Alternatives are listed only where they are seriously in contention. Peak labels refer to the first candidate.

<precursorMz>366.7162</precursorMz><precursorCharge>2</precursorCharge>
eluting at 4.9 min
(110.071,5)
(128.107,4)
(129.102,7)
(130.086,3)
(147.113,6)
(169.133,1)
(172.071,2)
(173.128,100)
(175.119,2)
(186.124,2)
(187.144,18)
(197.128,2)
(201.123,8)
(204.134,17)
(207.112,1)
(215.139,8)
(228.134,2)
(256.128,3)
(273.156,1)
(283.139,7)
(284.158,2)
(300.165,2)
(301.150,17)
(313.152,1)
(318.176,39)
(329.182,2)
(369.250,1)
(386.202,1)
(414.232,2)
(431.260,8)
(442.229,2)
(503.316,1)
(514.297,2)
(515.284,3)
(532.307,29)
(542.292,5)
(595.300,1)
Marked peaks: y1-H2O at 129.102 | y1-NH3 at 130.086 | y1 at 147.113 | internal-NG at 172.071 | a2 at 173.128 | y2-H2O at 186.124 | internal-LT-CO at 187.144 | internal-LT-H2O at 197.128 | b2 at 201.123 | y2 at 204.134 | internal-LT at 215.139 | internal-IN at 228.134 | b3-H2O at 284.158 | y3-H2O at 300.165 | y3-NH3 at 301.150 | y3 at 318.176 | internal-TIN at 329.182 | internal-TING at 386.202 | y4-NH3 at 414.232 | y4 at 431.260 | y5-H2O at 514.297 | y5-NH3 at 515.284 | y5 at 532.307
Likeliest peptide: SLTINGK (prob. 98%)
Modifications: none; Error: +0.1 ppm; Intensity explained: 88%; Cleavages seen: 5 of 6; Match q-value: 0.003; Precursor neutral mass: 731.418 Da; Order not shown by the fragments: S1-L2

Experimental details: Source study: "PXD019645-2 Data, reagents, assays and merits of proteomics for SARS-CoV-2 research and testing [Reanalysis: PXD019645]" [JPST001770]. Peptides were generated by digestion with trypsin. These spectra were measured on Orbitrap Fusion Lumos.